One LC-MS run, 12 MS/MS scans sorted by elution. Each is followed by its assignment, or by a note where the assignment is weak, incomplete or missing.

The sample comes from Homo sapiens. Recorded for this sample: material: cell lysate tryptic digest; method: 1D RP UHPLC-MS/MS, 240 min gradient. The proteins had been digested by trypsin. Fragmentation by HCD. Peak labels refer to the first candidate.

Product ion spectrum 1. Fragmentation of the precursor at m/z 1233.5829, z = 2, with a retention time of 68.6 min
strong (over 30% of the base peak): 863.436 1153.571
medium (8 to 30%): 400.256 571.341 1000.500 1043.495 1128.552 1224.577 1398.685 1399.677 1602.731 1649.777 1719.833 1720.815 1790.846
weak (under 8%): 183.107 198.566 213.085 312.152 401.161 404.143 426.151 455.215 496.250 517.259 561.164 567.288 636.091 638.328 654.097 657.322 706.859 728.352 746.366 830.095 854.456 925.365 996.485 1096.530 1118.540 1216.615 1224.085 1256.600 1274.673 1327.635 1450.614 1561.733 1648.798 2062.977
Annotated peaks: 213.085 is b2-NH3+ | 496.250 is y4+ | 567.288 is y5+ | 638.328 is y6+ | 657.322 is b7-H2O+ | 728.352 is b8-H2O+ | 746.366 is b8+ | 863.436 is y8+ | 1000.500 is y9+ | 1118.540 is y22++ | 1128.552 is y10+ | 1224.085 is prec-H2O++ | 1224.577 is prec-NH3++ | 1256.600 is y11+ | 1327.635 is y12+ | 1398.685 is y13+ | 1399.677 is y13+ isotope | 1561.733 is y14+ | 1602.731 is b16+ | 1648.798 is y15+ | 1719.833 is y16+ | 1790.846 is y17+
Top candidate: TQSSASLAASYAAQQHPQAAASYR via the M+1 peak (0.90)
Cleavages seen: 14 of 23
Species: Homo sapiens
Residues the ladder does not order: T1-Q2, S3-L7, P17-Q18, A21-R24

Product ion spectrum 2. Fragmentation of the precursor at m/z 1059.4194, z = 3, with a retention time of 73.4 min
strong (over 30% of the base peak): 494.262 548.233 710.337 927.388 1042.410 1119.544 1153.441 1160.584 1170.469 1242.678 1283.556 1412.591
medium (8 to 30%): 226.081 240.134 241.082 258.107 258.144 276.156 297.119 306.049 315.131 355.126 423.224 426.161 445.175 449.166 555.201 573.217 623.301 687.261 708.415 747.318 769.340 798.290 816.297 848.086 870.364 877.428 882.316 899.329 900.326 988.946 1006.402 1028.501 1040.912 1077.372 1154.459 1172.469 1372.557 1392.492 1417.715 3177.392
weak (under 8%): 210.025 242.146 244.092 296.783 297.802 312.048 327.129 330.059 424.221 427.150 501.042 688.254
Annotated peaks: 226.081 is int. EN-H2O | 244.092 is int. EN | 258.107 is int. QE | 258.144 is y2-H2O+ | 276.156 is y2+ | 297.119 is b3-H2O+ | 315.131 is b3+ | 423.224 is y3+ | 426.161 is b4-H2O+ | 427.150 is b4-NH3+ | 494.262 is y4+ | 555.201 is b5-H2O+ | 573.217 is b5+ | 623.301 is y5+ | 687.261 is b6+ | 710.337 is y6+ | 798.290 is b7-H2O+ | 816.297 is b7+ | 870.364 is y7+ | 899.329 is b8-H2O+ | 900.326 is b8-NH3+ | 927.388 is y8+ | 1006.402 is y18++ | 1040.912 is y19-H2O++ | 1042.410 is y9+ | 1077.372 is b9+ | 1153.441 is y10-NH3+ | 1170.469 is y10+ | 1283.556 is y11+ | 1392.492 is b13+ | 1412.591 is y12+
Top candidate: EGQEENETC[Carbamidomethyl]SGGNENQELQDGC[Carbamidomethyl]SEAFEK via the M+1 peak (0.80)

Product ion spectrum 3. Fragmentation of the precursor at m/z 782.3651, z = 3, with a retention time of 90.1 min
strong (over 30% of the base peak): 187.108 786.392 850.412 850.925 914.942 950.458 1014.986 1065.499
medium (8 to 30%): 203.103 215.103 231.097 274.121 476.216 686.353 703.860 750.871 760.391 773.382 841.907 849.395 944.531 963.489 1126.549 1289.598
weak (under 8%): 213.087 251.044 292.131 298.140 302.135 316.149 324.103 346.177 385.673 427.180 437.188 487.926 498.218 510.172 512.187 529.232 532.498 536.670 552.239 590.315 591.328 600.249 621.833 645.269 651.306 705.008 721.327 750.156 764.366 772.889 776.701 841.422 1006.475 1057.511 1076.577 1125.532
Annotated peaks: 187.108 is a2+ | 203.103 is int. TE-CO | 213.087 is int. TE-H2O | 215.103 is b2+ | 231.097 is int. TE | 298.140 is b3-H2O+ | 302.135 is int. TEA | 316.149 is b3+ | 427.180 is b4-H2O+ | 498.218 is b5-H2O+ | 621.833 is y10++ | 645.269 is b6+ | 686.353 is y11++ | 750.871 is y12++ | 786.392 is y13++ | 841.422 is y14-H2O++ | 841.907 is y14-NH3++ | 850.412 is y14++ | 914.942 is y15++ | 950.458 is y16++ | 1006.475 is y17-NH3++ | 1014.986 is y17++ | 1065.499 is y18++
Top candidate: DVTEAEQAEEQARQEEQVVR via the M+1 peak (0.90)
Cleavages seen: 9 of 19
Species: Homo sapiens
Residues the ladder does not order: D1-V2, Q11-R20

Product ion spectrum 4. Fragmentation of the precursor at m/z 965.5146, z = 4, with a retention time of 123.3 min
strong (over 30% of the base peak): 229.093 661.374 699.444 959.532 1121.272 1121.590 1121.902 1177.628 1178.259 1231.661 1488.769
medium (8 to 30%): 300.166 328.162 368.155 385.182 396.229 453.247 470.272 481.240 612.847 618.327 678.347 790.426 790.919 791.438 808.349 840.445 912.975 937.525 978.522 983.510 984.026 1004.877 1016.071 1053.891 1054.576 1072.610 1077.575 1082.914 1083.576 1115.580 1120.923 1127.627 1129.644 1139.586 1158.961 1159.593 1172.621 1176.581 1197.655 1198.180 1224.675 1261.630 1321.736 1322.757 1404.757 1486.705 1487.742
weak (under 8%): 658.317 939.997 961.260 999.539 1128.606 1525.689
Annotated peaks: 229.093 is b3+ | 300.166 is a4+ | 328.162 is b4+ | 368.155 is b5-NH3+ | 385.182 is b5+ | 396.229 is y7++ | 481.240 is b6-NH3+ | 612.847 is y12++ | 661.374 is y13++ | 791.438 is y7+ | 959.532 is y9+ | 999.539 is b30+++ | 1004.877 is y29+++ | 1016.071 is y19++ | 1053.891 is y30+++ | 1072.610 is y20++ | 1082.914 is y31+++ | 1120.923 is y32+++ | 1127.627 is y11+ | 1177.628 is y34+++ | 1224.675 is y12+ | 1321.736 is y13+ | 1404.757 is y27++
Top candidate: GGNVGINSFGFGGSNVHIILRPNTQPPPAPAPHATLPR via the M+1 peak (0.50); else GGNVGIN[Deamidated]SFGFGGSNVHIILRPNTQPPPAPAPHATLPR (0.20); else GGNVGINSFGFGGSN[Deamidated]VHIILRPNTQPPPAPAPHATLPR (0.10); else GGNVGINSFGFGGSNVHIILRPN[Deamidated]TQPPPAPAPHATLPR (0.05)
Species: Homo sapiens

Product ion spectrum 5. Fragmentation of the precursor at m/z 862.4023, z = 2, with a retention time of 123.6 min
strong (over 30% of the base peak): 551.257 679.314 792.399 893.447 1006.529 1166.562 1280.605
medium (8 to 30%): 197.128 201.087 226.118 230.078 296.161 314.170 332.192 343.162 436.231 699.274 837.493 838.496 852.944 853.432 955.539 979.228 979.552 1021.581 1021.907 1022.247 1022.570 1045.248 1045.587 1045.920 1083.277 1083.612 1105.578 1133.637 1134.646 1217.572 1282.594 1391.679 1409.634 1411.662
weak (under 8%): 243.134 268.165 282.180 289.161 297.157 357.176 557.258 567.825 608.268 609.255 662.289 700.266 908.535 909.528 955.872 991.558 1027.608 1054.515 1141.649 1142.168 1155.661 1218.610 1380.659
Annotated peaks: 201.087 is b2+ | 243.134 is int. LE | 289.161 is y2+ | 296.161 is b3-H2O+ | 314.170 is b3+ | 357.176 is int. LEN | 436.231 is y3+ | 551.257 is y4+ | 557.258 is b5+ | 662.289 is y5-NH3+ | 679.314 is y5+ | 699.274 is b6-H2O+ | 700.266 is b6-NH3+ | 792.399 is y6+ | 893.447 is y7+ | 1006.529 is y8+ | 1166.562 is y9+ | 1280.605 is y10+
Top candidate: EALENC[Carbamidomethyl]ITLQDFNR via the M+1 peak (0.90)
Cleavages seen: 11 of 13
Species: Homo sapiens
Residues the ladder does not order: E1-A2, N13-R14

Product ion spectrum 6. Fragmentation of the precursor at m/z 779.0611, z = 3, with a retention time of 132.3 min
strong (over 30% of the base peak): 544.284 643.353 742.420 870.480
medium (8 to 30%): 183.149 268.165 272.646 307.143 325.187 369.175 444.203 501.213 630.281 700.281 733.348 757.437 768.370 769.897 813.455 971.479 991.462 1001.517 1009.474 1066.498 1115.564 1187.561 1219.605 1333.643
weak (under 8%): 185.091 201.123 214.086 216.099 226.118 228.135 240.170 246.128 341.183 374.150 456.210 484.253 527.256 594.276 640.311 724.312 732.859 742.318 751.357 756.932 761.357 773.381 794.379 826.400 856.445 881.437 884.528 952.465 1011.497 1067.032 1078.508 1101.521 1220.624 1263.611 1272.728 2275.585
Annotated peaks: 185.091 is int. PS | 226.118 is int. PQ | 228.135 is int. IN | 240.170 is a3+ | 268.165 is b3+ | 272.646 is y5++ | 325.187 is int. PIN | 374.150 is int. GMQG | 501.213 is int. PSGMQ | 527.256 is y5-NH3+ | 544.284 is y5+ | 640.311 is b7+ | 643.353 is y6+ | 742.420 is y7+ | 768.370 is b8+ | 813.455 is y8+ | 870.480 is y9+ | 991.462 is b11-H2O+ | 1001.517 is y10+ | 1009.474 is b11+ | 1115.564 is y11+ | 1219.605 is b13+ | 1333.643 is b14+
Top candidate: GPIPSGMQGPSPINMGAVVPQGSR via the M+1 peak (0.90)
Cleavages seen: 11 of 23
Species: Homo sapiens
Residues the ladder does not order: G1-I3, P4-M7, G9-S11, P12-I13, P20-R24

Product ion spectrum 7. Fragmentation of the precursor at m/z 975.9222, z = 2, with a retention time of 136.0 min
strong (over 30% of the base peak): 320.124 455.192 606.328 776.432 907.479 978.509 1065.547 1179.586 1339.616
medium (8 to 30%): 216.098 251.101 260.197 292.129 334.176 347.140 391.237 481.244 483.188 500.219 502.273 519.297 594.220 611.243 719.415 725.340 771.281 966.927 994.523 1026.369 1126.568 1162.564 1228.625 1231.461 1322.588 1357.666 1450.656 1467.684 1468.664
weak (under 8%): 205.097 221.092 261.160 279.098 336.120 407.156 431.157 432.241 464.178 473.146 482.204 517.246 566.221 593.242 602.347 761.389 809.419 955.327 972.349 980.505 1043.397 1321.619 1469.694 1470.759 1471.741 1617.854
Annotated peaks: 205.097 is b2+ | 216.098 is int. SQ | 251.101 is int. DY-CO | 260.197 is y2+ | 279.098 is int. DY | 292.129 is a3+ | 320.124 is b3+ | 336.120 is int. GDY | 347.140 is int. SQM | 391.237 is y3+ | 407.156 is int. DYQ | 455.192 is a4+ | 464.178 is int. GDYQ | 481.244 is y9-NH3++ | 483.188 is b4+ | 502.273 is y4-NH3+ | 519.297 is y4+ | 593.242 is b5-H2O+ | 594.220 is b5-NH3+ | 606.328 is y5+ | 611.243 is b5+ | 719.415 is y6+ | 725.340 is y13-H2O++ | 771.281 is b6+ | 776.432 is y7+ | 907.479 is y8+ | 955.327 is b8-NH3+ | 966.927 is prec-NH3++ | 972.349 is b8+ | 978.509 is y9+ | 1026.369 is b9-NH3+ | 1043.397 is b9+ | 1065.547 is y10+ | 1162.564 is y11-NH3+ | 1179.586 is y11+ | 1231.461 is b11+ | 1321.619 is y12-H2O+ | 1322.588 is y12-NH3+ | 1339.616 is y12+ | 1450.656 is y13-NH3+ | 1467.684 is y13+
Top candidate: FGDYQC[Carbamidomethyl]NSAMGISQMLK via the M+1 peak (0.90)
Cleavages seen: 14 of 16
Species: Homo sapiens
Residues the ladder does not order: F1-G2, L16-K17

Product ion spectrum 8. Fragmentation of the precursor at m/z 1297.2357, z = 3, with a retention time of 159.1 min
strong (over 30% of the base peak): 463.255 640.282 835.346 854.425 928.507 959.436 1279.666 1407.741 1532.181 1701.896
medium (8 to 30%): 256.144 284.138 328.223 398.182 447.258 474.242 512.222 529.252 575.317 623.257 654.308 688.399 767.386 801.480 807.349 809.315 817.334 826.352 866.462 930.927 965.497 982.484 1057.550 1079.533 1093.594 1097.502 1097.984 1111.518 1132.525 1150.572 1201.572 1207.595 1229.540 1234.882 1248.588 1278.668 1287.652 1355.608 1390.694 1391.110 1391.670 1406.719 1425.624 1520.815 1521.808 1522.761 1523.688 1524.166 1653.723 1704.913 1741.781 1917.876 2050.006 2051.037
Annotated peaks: 398.182 is int. PWN | 474.242 is y5+ | 512.222 is int. PWNN | 640.282 is int. PWNNQ | 809.315 is b7-NH3+ | 826.352 is b7+ | 854.425 is y8+ | 930.927 is y16++ | 959.436 is y17++ | 982.484 is y9+ | 1097.502 is y19++ | 1111.518 is y10+ | 1248.588 is y11+ | 1355.608 is y23++ | 1391.110 is y24++ | 1523.688 is y27-H2O++ | 1524.166 is y27-NH3++ | 1653.723 is y29++ | 1917.876 is y17+
Top candidate: DAPWNNQPDAAWNSQ[Deamidated]FEGPWNSQHEQPPWGGGQR (0.35); else DAPWNNQPDAAWN[Deamidated]SQFEGPWNSQHEQPPWGGGQR (0.35); else DAPWNNQPDAAWNSQFEGPWNSQHEQPPWGGGQR via the M+1 peak (0.10)
Species: Homo sapiens

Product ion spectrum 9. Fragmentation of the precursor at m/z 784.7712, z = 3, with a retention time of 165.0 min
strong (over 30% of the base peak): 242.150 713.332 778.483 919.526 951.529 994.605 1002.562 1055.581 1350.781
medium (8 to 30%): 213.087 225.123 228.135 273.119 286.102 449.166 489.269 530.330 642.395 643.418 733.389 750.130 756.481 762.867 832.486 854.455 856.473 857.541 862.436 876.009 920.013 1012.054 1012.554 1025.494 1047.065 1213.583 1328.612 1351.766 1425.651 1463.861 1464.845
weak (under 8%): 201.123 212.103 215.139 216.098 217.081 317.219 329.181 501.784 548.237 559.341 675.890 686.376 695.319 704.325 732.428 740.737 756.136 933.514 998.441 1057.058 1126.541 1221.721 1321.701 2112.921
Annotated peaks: 225.123 is b2-NH3+ | 242.150 is b2+ | 273.119 is int. QSG | 317.219 is y3+ | 329.181 is b3+ | 530.330 is y6+ | 643.418 is y7+ | 675.890 is y13++ | 732.428 is y14++ | 832.486 is y16++ | 857.541 is y9+ | 876.009 is y17++ | 919.526 is y18++ | 994.605 is y10+ | 1012.054 is y20++ | 1012.554 is y20++ isotope | 1047.065 is y21-NH3++ | 1055.581 is y21++ | 1221.721 is y12+ | 1350.781 is y13+ | 1463.861 is y14+
Top candidate: IQSGQSSTVIENIHTIIAAAAVK via the M+1 peak (0.90)
Cleavages seen: 13 of 22
Species: Homo sapiens
Residues the ladder does not order: I1-Q2, G4-Q5, T8-V9, N12-I13, T15-I16, A21-K23

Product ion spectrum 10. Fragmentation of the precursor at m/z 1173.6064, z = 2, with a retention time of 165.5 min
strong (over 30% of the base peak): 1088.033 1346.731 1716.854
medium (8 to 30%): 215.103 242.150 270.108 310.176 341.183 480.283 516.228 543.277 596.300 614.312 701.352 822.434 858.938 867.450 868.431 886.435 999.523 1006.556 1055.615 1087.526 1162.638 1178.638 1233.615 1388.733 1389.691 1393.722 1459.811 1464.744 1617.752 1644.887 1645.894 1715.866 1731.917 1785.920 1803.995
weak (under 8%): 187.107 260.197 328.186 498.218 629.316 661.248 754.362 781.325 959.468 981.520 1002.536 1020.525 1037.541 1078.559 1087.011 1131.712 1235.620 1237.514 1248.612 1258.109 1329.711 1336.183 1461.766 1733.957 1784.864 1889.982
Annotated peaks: 187.107 is a2+ | 215.103 is b2+ | 242.150 is int. LQ | 310.176 is y2+ | 328.186 is b3+ | 341.183 is int. PATA | 480.283 is y4+ | 543.277 is b5+ | 596.300 is b6-H2O+ | 614.312 is b6+ | 701.352 is b7+ | 822.434 is y7+ | 886.435 is b9+ | 1006.556 is y9+ | 1078.559 is b11-H2O+ | 1178.638 is y11+ | 1329.711 is y13-NH3+ | 1346.731 is y13+ | 1459.811 is y14+ | 1644.887 is y16+ | 1645.894 is y16+ isotope | 1731.917 is y17+ | 1785.920 is y18-NH3+ | 1889.982 is y19+
Top candidate: DVLQSASGQLPATAALNEVGIYK via the M+1 peak (0.90)
Cleavages seen: 13 of 22
Species: Homo sapiens
Residues the ladder does not order: D1-V2, G8-Q9, P11-A12, T13-A14, A15-L16, N17-V19, G20-I21, Y22-K23

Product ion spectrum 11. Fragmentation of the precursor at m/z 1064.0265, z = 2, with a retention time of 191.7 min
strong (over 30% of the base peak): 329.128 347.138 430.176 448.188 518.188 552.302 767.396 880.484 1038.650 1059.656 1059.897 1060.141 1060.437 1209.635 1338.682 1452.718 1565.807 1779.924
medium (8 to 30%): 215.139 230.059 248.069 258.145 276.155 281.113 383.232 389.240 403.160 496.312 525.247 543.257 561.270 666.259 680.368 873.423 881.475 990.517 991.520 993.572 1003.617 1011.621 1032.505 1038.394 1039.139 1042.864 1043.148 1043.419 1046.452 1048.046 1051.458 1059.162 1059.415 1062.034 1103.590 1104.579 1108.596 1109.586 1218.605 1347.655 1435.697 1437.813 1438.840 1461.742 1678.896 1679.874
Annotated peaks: 215.139 is int. TL | 230.059 is b2-H2O+ | 248.069 is b2+ | 258.145 is y2-H2O+ | 276.155 is y2+ | 329.128 is b3-H2O+ | 347.138 is b3+ | 389.240 is y3+ | 430.176 is b4-H2O+ | 448.188 is b4+ | 543.257 is b5-H2O+ | 552.302 is y4+ | 561.270 is b5+ | 680.368 is y5+ | 767.396 is y6+ | 880.484 is y7+ | 881.475 is y15-H2O++ | 993.572 is y8+ | 1108.596 is y9+ | 1209.635 is y10+ | 1338.682 is y11+ | 1435.697 is y12-NH3+ | 1452.718 is y12+ | 1565.807 is y13+ | 1678.896 is y14+ | 1779.924 is y15+
Top candidate: C[Carbamidomethyl]SVTLLNETDILSQYLEK via the M+1 peak (0.90)
Cleavages seen: 15 of 17
Species: Homo sapiens
Residues the ladder does not order: C1-S2, E17-K18

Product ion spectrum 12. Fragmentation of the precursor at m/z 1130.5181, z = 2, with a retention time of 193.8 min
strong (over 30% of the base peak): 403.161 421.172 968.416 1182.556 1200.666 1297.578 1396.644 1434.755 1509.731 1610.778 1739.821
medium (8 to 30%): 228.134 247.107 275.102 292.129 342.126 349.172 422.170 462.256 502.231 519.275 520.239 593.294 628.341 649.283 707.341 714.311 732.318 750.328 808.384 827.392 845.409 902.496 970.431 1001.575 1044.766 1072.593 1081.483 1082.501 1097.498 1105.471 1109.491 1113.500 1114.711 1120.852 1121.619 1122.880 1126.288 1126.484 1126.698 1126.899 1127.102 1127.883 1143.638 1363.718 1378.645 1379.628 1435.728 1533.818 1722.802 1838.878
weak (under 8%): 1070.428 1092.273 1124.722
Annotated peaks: 228.134 is int. QV | 275.102 is b2-H2O+ | 292.129 is int. YQ | 349.172 is y3+ | 403.161 is b3-H2O+ | 421.172 is b3+ | 462.256 is y4+ | 502.231 is b4-H2O+ | 520.239 is b4+ | 593.294 is y5+ | 649.283 is b5+ | 707.341 is y6+ | 732.318 is b6-H2O+ | 750.328 is b6+ | 808.384 is y7+ | 845.409 is b7-H2O+ | 968.416 is y8+ | 1182.556 is y10+ | 1297.578 is y11+ | 1378.645 is y12-H2O+ | 1379.628 is y12-NH3+ | 1396.644 is y12+ | 1509.731 is y13+ | 1610.778 is y14+ | 1722.802 is y15-NH3+ | 1739.821 is y15+ | 1838.878 is y16+
Top candidate: EYQVETIVDTLC[Carbamidomethyl]TNMLSDK via the M+1 peak (0.90)
Cleavages seen: 13 of 18
Species: Homo sapiens
Residues the ladder does not order: E1-Q3, T10-L11, S17-K19